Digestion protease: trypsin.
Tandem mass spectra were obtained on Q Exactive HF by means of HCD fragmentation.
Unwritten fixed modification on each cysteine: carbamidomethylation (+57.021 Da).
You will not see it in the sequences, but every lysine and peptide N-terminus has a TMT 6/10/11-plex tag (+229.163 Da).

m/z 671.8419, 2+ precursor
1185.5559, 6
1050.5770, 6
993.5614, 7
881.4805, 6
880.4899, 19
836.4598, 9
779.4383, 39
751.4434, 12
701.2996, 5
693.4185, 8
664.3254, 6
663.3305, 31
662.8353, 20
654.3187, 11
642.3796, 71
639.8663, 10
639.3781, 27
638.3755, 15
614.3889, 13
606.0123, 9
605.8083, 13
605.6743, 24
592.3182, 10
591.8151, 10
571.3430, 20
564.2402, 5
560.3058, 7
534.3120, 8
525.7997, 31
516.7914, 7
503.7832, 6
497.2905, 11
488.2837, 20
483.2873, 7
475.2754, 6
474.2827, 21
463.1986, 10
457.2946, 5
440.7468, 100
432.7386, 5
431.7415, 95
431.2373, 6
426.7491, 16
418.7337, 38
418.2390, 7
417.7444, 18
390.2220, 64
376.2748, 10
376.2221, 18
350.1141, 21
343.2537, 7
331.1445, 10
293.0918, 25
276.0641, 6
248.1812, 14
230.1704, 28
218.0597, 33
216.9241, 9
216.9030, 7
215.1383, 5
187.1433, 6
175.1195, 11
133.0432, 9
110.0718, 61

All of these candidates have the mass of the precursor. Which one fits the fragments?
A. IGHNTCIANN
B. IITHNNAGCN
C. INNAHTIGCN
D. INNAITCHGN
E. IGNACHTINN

C

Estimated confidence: very high, 99%
Annotated peaks: 293.0918 [y2], 350.1141 [y3], 463.1986 [y4], 564.2402 [y5], 701.2996 [y6], 343.2537 [b1], 457.2946 [b2], 571.3430 [b3], 642.3796 [b4], 779.4383 [b5], 390.2220 [b5^2], 880.4899 [b6], 440.7468 [b6^2], 993.5614 [b7], 497.2905 [b7^2], 1050.5770 [b8], 525.7997 [b8^2], 605.8083 [b9^2], 276.0641 [y2-NH3], 431.7415 [b6-H2O^2], 488.2837 [b7-H2O^2], 516.7914 [b8-H2O^2], 751.4434 [a5], 662.8353 [precursor-H2O^2], 663.3305 [precursor-NH3^2], 187.1433 [int. TI-CO], 215.1383 [int. TI], 218.0597 [int. GC], 331.1445 [int. IGC], 110.0718 [Imm-H], 133.0432 [Imm-C(cam)], 230.1704 [whole tag]